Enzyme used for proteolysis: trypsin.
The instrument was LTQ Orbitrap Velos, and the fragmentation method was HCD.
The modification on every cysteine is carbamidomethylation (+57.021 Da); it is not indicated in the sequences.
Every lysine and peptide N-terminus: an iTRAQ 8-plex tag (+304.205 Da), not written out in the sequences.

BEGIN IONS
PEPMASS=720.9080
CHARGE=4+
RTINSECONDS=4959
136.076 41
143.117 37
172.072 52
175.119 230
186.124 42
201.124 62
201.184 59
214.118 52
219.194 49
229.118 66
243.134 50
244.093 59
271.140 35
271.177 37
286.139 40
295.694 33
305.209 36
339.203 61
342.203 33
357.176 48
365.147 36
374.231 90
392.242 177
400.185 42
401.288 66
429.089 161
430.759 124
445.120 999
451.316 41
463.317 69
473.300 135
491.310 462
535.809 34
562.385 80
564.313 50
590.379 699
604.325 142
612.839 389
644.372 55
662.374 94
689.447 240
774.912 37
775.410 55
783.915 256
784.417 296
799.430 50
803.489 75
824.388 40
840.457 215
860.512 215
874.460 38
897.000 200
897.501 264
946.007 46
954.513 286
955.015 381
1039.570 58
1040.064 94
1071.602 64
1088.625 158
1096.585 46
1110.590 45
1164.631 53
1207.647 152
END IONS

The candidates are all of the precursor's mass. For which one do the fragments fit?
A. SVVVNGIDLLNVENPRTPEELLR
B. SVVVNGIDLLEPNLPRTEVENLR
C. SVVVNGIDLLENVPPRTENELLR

Option C. Matched b and y ions: 17 for A, 14 for B and 20 for C.

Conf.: 0.99
Peak labels:
* 175.119 = y1
* 401.288 = y3
* 644.372 = y5
* 874.460 = y7
* 564.313 = y9(2+)
* 612.839 = y10(2+)
* 662.374 = y11(2+)
* 783.915 = y13(2+)
* 840.457 = y14(2+)
* 897.000 = y15(2+)
* 954.513 = y16(2+)
* 1039.570 = y18(2+)
* 1096.585 = y19(2+)
* 392.242 = b1
* 491.310 = b2
* 590.379 = b3
* 689.447 = b4
* 803.489 = b5
* 860.512 = b6
* 1088.625 = b8
* 271.177 = y2-NH3
* 1110.590 = y9-NH3
* 1207.647 = y10-NH3
* 604.325 = y10-NH3(2+)
* 774.912 = y13-H2O(2+)
* 775.410 = y13-NH3(2+)
* 946.007 = y16-NH3(2+)
* 473.300 = b2-H2O
* 1071.602 = b8-NH3
* 463.317 = a2
* 562.385 = a3
* 172.072 = internal NG
* 186.124 = internal VN-CO
* 201.124 = internal ID-CO
* 214.118 = internal VN
* 229.118 = internal ID
* 243.134 = internal LE
* 244.093 = internal EN
* 271.140 = internal VNG
* 286.139 = internal GID
* 342.203 = internal IDL
* 357.176 = internal LEN
* 400.185 = internal NGID
* 305.209 = tag ion
* 784.417 = y13(2+) iso1
* 897.501 = y15(2+) iso1
* 955.015 = y16(2+) iso1
* 1040.064 = y18(2+) iso1